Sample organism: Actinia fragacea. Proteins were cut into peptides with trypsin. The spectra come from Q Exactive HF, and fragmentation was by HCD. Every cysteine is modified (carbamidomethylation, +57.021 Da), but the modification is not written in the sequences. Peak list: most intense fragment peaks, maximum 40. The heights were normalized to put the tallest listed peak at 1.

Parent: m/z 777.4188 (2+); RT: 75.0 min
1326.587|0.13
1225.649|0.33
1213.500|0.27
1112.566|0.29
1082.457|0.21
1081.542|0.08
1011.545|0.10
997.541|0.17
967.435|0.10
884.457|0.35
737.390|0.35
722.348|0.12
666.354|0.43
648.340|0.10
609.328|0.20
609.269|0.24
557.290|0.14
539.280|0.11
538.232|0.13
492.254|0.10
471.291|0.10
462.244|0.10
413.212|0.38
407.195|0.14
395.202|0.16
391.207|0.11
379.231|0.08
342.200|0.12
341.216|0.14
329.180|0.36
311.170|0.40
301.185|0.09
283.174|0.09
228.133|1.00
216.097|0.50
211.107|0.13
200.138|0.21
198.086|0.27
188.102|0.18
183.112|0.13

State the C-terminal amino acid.
Valine, written V.

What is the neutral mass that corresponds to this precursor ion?
1552.823 Da, where the mass equals 2 times (m/z − 1.00728).

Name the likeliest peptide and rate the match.
NTILDLFAGPVHTGV
Confidence in the match: confident

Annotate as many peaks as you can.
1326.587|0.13 ?
1225.649|0.33 y12
1213.500|0.27 ?
1112.566|0.29 y11
1082.457|0.21 ?
1081.542|0.08 ?
1011.545|0.10 ?
997.541|0.17 y10
967.435|0.10 ?
884.457|0.35 y9
737.390|0.35 y8
722.348|0.12 ?
666.354|0.43 y7
648.340|0.10 y7-18
609.328|0.20 y6
609.269|0.24 ?
557.290|0.14 b5
539.280|0.11 b5-18
538.232|0.13 ?
492.254|0.10 int PVHTG
471.291|0.10 ?
462.244|0.10 ?
413.212|0.38 y4
407.195|0.14 ?
395.202|0.16 y4-18
391.207|0.11 int GPVH
379.231|0.08 ?
342.200|0.12 int ILD
341.216|0.14 ?
329.180|0.36 b3
311.170|0.40 b3-18
301.185|0.09 a3
283.174|0.09 ?
228.133|1.00 ?
216.097|0.50 b2
211.107|0.13 ?
200.138|0.21 ?
198.086|0.27 b2-18
188.102|0.18 a2
183.112|0.13 ?

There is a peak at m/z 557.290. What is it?
It is b5 at m/z 557.290: the first 5 residues (NTILD), charge 1+.